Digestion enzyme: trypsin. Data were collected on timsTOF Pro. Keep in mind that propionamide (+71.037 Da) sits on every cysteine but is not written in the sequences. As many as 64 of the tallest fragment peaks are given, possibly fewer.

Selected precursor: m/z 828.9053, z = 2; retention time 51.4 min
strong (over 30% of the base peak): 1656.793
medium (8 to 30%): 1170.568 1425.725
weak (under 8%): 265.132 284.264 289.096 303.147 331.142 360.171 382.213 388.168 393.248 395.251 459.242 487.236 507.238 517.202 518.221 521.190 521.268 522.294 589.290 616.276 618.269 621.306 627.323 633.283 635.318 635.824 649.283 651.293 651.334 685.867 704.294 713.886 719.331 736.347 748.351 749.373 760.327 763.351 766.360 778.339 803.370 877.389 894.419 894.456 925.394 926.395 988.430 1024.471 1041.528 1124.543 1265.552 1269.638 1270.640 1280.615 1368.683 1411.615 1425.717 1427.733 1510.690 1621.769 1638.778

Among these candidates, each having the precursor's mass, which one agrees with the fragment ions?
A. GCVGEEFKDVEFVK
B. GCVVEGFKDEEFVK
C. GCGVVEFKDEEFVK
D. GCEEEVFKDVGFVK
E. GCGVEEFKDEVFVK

C: GCGVVEFKDEEFVK.

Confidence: 99%
What each peak is: b3 289.096, internal-CGV 331.142, a4 360.171, b4 388.168, y3 393.248, a5 459.242, b5 487.236, internal-DEEF 521.190, y8++ 521.268, y4 522.294, b6 616.276, y10++ 635.318, y5 651.334, y6-H2O 748.351, b7 763.351, y6 766.360, y7 894.456, y8 1041.528, y9 1170.568, y10 1269.638, y11 1368.683, b12 1411.615, y12 1425.725, b13 1510.690, parent 1656.793